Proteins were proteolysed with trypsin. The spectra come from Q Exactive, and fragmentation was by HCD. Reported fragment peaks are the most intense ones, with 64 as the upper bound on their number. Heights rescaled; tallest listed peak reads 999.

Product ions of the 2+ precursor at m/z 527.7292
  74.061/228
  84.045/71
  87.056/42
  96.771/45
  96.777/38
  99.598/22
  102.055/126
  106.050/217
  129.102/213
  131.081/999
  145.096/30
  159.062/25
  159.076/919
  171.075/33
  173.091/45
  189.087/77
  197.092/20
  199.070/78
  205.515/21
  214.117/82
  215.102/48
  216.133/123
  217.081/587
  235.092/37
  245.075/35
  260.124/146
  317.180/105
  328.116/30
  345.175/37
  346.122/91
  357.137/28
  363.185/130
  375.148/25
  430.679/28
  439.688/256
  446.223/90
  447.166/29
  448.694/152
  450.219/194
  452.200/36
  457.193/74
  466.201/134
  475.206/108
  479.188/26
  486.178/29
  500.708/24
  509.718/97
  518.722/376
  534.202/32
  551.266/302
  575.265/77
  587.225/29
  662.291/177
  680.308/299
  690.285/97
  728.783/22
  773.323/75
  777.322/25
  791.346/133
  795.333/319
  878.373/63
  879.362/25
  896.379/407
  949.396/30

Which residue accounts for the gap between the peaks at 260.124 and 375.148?
Gap: 115.024 | Match: aspartate (D) | Residue mass: 115.027

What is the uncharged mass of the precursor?
Neutral mass = 2 × (m/z − 1.00728) = 1053.444 Da.

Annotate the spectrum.
131.081 (a2), 159.076 (b2), 217.081 (y2-H2O), 896.379 (y8), 518.722 (prec-H2O++), 795.333 (y7), 551.266 (y5), 680.308 (y6), 439.688 (y8-H2O++), 74.061 (immonium T), 106.050 (y1), 450.219 (y4), 662.291 (y6-H2O), 448.694 (y8++), 260.124 (b3), 466.201 (b9-H2O++), 363.185 (y3), 102.055 (immonium E), 216.133 (int(SK)), 475.206 (b9++), 317.180 (int(TSK)), 346.122 (int(TDE)), 446.223 (int(ETSK)), 189.087 (int(TS)), 84.045 (immonium E-H2O), 878.373 (y8-H2O), 173.091 (int(AT)), 345.175 (y3-H2O), 235.092 (y2), 245.075 (int(DE)), 171.075 (int(TS-H2O)), 145.096 (int(AT-CO)), 949.396 (b9), 587.225 (b6-H2O), 486.178 (b5-H2O), 357.137 (b4-H2O), 777.322 (y7-H2O), 879.362 (y8-NH3), 375.148 (b4)

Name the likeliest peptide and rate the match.
SATDETSKES (prob. 99%)

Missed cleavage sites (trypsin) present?
Missed cleavages: 1; C-terminal to K8.